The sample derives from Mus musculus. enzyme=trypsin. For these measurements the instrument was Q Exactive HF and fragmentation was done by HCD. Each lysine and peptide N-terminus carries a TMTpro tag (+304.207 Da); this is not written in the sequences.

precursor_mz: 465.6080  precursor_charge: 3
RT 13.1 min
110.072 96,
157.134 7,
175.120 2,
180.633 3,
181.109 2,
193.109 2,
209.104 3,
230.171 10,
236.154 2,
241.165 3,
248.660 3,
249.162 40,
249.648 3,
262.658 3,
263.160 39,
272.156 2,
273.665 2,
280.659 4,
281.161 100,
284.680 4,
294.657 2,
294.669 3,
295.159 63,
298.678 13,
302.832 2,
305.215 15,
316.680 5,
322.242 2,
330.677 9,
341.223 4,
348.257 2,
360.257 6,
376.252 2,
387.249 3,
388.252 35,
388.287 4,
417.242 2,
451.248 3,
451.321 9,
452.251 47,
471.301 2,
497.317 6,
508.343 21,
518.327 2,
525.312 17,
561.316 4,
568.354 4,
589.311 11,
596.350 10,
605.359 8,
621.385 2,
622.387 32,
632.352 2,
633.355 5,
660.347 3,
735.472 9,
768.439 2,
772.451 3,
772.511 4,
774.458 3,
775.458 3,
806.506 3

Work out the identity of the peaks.
m/z 451.321: y1 +K
m/z 508.343: y2 +G
m/z 622.387: y3 +N
m/z 735.472: y4 +I
m/z 806.506: y5 +A
m/z 452.251: b1 +M(ox)
m/z 589.311: b2 +H
m/z 295.159: b2²⁺
m/z 660.347: b3 +A
m/z 330.677: b3²⁺
m/z 605.359: y3-NH3
m/z 525.312: b2-CH4SO
m/z 596.350: b3-CH4SO
m/z 561.316: a2
m/z 632.352: a3
m/z 181.109: internal HA-CO
m/z 209.104: internal HA
m/z 110.072: imm(H)
m/z 305.215: tag ion

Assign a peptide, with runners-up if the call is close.
M(ox)HAINGK (0.99)

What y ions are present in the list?
y1, y2, y3, y4 and y5.

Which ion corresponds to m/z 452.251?
Peak m/z 452.251 -> b1: the first residue (M), charge 1+.